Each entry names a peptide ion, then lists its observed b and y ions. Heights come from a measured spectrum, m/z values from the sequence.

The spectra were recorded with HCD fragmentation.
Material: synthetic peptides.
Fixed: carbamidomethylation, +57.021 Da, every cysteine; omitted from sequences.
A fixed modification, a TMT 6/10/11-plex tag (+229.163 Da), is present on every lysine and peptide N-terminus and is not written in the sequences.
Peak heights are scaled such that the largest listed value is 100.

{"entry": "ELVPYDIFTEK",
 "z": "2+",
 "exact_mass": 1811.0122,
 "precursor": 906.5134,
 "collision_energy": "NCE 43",
 "data": [[359.21, 100, "b(1)"], [376.28, 24, "y(1)"], [472.30, 93, "b(2)"], [505.32, 10, "y(2)"], [571.37, 35, "b(3)"], [606.37, 13, "y(3)"], [753.43, 10, "y(4)"], [866.52, 7, "y(5)"], [946.51, 6, "b(6)"], [981.55, 2, "y(6)"], [1144.61, 1, "y(7)"], [1241.66, 8, "y(8)"]]}

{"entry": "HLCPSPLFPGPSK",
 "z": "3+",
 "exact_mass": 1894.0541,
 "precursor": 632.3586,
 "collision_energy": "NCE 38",
 "data": [[280.68, 50, "y(3)^2+"], [309.19, 9, "y(4)^2+"], [320.68, 28, "b(3)^2+"], [357.72, 52, "y(5)^2+"], [367.23, 27, "b(1)"], [369.20, 2, "b(4)^2+"], [376.28, 29, "y(1)"], [412.72, 23, "b(5)^2+"], [431.26, 8, "y(6)^2+"], [461.24, 13, "b(6)^2+"], [463.31, 29, "y(2)"], [480.31, 30, "b(2)"], [517.79, 7, "b(7)^2+"], [560.36, 47, "y(3)"], [617.38, 71, "y(4)"], [640.34, 57, "b(3)"], [714.43, 100, "y(5)"], [737.40, 2, "b(4)"], [824.43, 26, "b(5)"], [861.50, 6, "y(6)"], [921.48, 2, "b(6)"], [1034.57, 12, "b(7)"], [1071.64, 1, "y(8)"], [1181.63, 5, "b(8)"]]}

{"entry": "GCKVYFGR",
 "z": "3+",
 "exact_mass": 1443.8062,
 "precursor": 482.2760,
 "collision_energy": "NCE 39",
 "data": [[175.12, 70, "y(1)"], [232.14, 11, "y(2)"], [287.19, 9, "b(1)"], [379.21, 15, "y(3)"], [402.74, 58, "b(3)^2+"], [447.22, 8, "b(2)"], [452.28, 100, "b(4)^2+"], [499.80, 12, "y(6)^2+"], [533.81, 80, "b(5)^2+"], [542.27, 20, "y(4)"], [579.82, 11, "y(7)^2+"], [607.34, 22, "b(6)^2+"], [635.85, 44, "b(7)^2+"], [641.34, 13, "y(5)"]]}

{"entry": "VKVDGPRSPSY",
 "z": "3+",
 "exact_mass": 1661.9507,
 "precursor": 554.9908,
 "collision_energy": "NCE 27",
 "data": [[182.08, 3, "y(1)"], [329.24, 2, "b(1)"], [343.75, 3, "b(2)^2+"], [366.17, 4, "y(3)"], [393.29, 3, "b(3)^2+"], [450.80, 100, "b(4)^2+"], [453.20, 1, "y(4)"], [479.31, 3, "b(5)^2+"], [605.89, 2, "b(7)^2+"], [609.30, 1, "y(5)"], [667.87, 4, "y(10)^2+"], [763.37, 33, "y(7)"], [878.40, 1, "y(8)"]]}

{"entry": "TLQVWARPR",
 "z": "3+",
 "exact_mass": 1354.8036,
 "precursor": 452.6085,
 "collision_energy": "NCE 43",
 "data": [[175.12, 99, "y(1)"], [250.16, 5, "y(4)^2+"], [272.17, 54, "y(2)"], [331.22, 87, "b(1)"], [343.20, 17, "y(5)^2+"], [392.73, 4, "y(6)^2+"], [428.27, 5, "y(3)"], [444.30, 100, "b(2)"], [456.76, 8, "y(7)^2+"], [499.31, 15, "y(4)"], [513.30, 14, "y(8)^2+"], [572.36, 92, "b(3)"], [671.43, 14, "b(4)"], [685.39, 16, "y(5)"], [784.46, 8, "y(6)"], [912.52, 4, "y(7)"]]}

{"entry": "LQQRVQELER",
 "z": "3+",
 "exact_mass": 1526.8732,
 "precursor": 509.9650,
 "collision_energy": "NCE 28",
 "data": [[175.12, 92, "y(1)"], [304.16, 2, "y(2)"], [343.25, 7, "b(1)"], [378.24, 13, "b(4)^2+"], [387.21, 1, "y(6)^2+"], [417.25, 12, "y(3)"], [427.77, 3, "b(5)^2+"], [465.26, 3, "y(7)^2+"], [471.31, 10, "b(2)"], [491.80, 6, "b(6)^2+"], [529.29, 1, "y(8)^2+"], [546.29, 7, "y(4)"], [556.32, 30, "b(7)^2+"], [593.32, 7, "y(9)^2+"], [599.37, 4, "b(3)"], [612.87, 18, "b(8)^2+"], [674.35, 8, "y(5)"], [677.39, 100, "b(9)^2+"], [773.42, 5, "y(6)"]]}

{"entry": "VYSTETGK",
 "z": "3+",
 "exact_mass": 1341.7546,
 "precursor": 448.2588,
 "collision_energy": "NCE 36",
 "data": [[376.28, 31, "y(1)"], [433.30, 100, "y(2)"], [492.30, 88, "b(2)"], [534.34, 86, "y(3)"], [579.33, 16, "b(3)"], [663.39, 31, "y(4)"], [764.44, 6, "y(5)"]]}

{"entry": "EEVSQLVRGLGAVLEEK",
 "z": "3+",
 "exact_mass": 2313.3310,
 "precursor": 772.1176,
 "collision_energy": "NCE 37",
 "data": [[359.21, 67, "b(1)"], [376.28, 100, "y(1)"], [488.26, 67, "b(2)"], [505.32, 67, "y(2)"], [585.84, 67, "b(8)^2+"], [587.32, 33, "b(3)"], [634.36, 67, "y(3)"], [734.92, 33, "b(12)^2+"], [747.45, 100, "y(4)"], [784.45, 33, "b(13)^2+"], [802.41, 67, "b(5)"], [846.51, 33, "y(5)"], [864.51, 33, "y(14)^2+"], [905.52, 67, "b(15)^2+"], [914.05, 67, "y(15)^2+"], [915.50, 67, "b(6)"], [970.04, 33, "b(16)^2+"], [974.57, 33, "y(7)"], [978.57, 67, "y(16)^2+"], [1144.68, 33, "y(9)"]]}

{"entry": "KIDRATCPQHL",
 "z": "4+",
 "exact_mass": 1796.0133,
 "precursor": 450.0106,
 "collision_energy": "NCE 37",
 "data": [[132.10, 12, "y(1)"], [269.16, 42, "y(2)"], [294.22, 8, "b(1)^2+"], [324.55, 7, "b(4)^3+"], [348.23, 2, "b(5)^3+"], [350.76, 6, "b(2)^2+"], [381.91, 12, "b(6)^3+"], [397.22, 1, "y(3)"], [408.27, 29, "b(3)^2+"], [435.26, 67, "b(7)^3+"], [467.61, 31, "b(8)^3+"], [494.27, 8, "y(4)"], [510.29, 100, "b(9)^3+"], [555.98, 2, "b(10)^3+"], [572.37, 6, "b(6)^2+"], [652.38, 14, "b(7)^2+"], [654.30, 2, "y(5)"], [700.91, 5, "b(8)^2+"], [764.94, 17, "b(9)^2+"], [815.54, 2, "b(3)"]]}

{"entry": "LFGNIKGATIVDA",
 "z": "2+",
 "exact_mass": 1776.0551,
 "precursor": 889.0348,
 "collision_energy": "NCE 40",
 "data": [[205.08, 4, "y(2)"], [343.25, 78, "b(1)"], [490.32, 29, "b(2)"], [547.34, 15, "b(3)"], [566.37, 23, "b(6)^2+"], [594.88, 31, "b(7)^2+"], [630.40, 79, "b(8)^2+"], [661.39, 57, "b(4)"], [680.92, 100, "b(9)^2+"], [737.46, 22, "b(10)^2+"], [774.47, 34, "b(5)"], [844.51, 19, "b(12)^2+"], [1003.60, 15, "y(8)"]]}

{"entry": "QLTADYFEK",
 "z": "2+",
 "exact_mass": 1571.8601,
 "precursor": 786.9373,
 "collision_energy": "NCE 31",
 "data": [[358.23, 69, "b(1)"], [376.28, 44, "y(1)"], [471.31, 42, "b(2)"], [505.32, 17, "y(2)"], [572.36, 35, "b(3)"], [643.40, 19, "b(4)"], [652.39, 20, "y(3)"], [758.42, 100, "b(5)"], [815.45, 87, "y(4)"], [921.49, 17, "b(6)"], [930.48, 25, "y(5)"], [1001.51, 26, "y(6)"], [1068.56, 15, "b(7)"], [1102.56, 43, "y(7)"], [1197.60, 24, "b(8)"], [1215.65, 55, "y(8)"]]}

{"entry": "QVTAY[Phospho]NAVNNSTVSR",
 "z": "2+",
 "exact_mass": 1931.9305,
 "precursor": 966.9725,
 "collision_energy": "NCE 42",
 "data": [[175.12, 32, "y(1)"], [262.15, 15, "y(2)"], [358.23, 100, "b(1)"], [361.22, 6, "y(3)"], [457.30, 37, "b(2)"], [462.27, 6, "y(4)"], [549.30, 8, "y(5)"], [558.34, 23, "b(3)"], [629.38, 17, "b(4)"], [663.34, 6, "y(6)"], [777.38, 5, "y(7)"], [872.41, 4, "b(5)"], [986.45, 5, "b(6)"], [1057.49, 7, "b(7)"], [1061.53, 4, "y(10)"]]}